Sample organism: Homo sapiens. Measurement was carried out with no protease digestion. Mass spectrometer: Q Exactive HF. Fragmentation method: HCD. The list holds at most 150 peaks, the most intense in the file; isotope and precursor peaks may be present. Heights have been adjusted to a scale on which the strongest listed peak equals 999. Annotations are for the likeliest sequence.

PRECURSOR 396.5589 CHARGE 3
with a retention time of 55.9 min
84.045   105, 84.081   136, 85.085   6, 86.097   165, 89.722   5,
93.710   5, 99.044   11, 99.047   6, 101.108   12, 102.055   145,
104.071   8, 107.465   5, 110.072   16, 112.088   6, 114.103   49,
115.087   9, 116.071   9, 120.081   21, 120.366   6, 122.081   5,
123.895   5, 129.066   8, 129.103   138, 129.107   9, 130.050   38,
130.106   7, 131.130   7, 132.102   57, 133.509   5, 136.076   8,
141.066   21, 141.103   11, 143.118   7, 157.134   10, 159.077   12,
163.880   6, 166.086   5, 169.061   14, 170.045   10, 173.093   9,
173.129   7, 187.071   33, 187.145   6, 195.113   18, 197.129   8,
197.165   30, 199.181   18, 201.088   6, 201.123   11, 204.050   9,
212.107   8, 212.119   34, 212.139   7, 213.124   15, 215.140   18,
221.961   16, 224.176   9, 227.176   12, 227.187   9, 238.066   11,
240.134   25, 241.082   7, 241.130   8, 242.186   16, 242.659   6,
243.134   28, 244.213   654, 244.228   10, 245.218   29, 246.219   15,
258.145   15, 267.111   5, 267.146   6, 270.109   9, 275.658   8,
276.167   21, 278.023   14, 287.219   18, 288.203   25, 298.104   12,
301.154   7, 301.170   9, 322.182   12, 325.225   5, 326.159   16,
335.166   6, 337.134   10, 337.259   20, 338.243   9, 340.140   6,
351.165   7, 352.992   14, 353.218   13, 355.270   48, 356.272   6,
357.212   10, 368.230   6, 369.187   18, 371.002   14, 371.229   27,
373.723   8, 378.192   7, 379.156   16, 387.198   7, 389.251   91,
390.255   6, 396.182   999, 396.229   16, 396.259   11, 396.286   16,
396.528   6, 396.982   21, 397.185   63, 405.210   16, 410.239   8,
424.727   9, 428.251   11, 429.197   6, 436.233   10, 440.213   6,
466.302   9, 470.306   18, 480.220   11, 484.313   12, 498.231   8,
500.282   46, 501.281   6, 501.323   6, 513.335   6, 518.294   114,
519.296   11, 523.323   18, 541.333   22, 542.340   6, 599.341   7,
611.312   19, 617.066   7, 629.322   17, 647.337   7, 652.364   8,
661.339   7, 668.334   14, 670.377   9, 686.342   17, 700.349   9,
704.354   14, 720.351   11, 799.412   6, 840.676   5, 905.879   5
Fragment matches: y1 = 132.102 | y2 = 288.203 | y3 = 389.251 | y4 = 518.294 | y5 = 647.337 | y6 = 704.354 | b2 = 242.186 | b3 = 355.270 | b4 = 484.313 | b4++ = 242.659 | b5 = 541.333 | b6 = 670.377 | y4-H2O = 500.282 | y5-H2O = 629.322 | y6-H2O = 686.342 | b2-H2O = 224.176 | b3-H2O = 337.259 | b3-NH3 = 338.243 | b4-H2O = 466.302 | b5-H2O = 523.323 | b6-H2O = 652.364 | a1 = 101.108 | internal ETR-H2O = 369.187 | internal ETR = 387.198 | internal LEGE = 429.197 | E-H2O immonium = 84.045 | K-NH3 immonium = 84.081 | L/I immonium = 86.097 | E immonium = 102.055 | R-NH3 immonium = 112.088 | K-NH3 immonium 13C = 85.085 | b3 13C = 356.272 | y3 13C = 390.255 | y4-H2O 13C = 501.281 | y4 13C = 519.296 | b5 13C = 542.340
Plausible peptides:
  KLLEGEETRL [firm, 99%]
Chemical formula: C51H90N14O18
From protein: Neurofilament light polypeptide (NEFL, P07196)
Residues: 391-400
Taxon: Homo sapiens
Observed mass: 1186.655 Da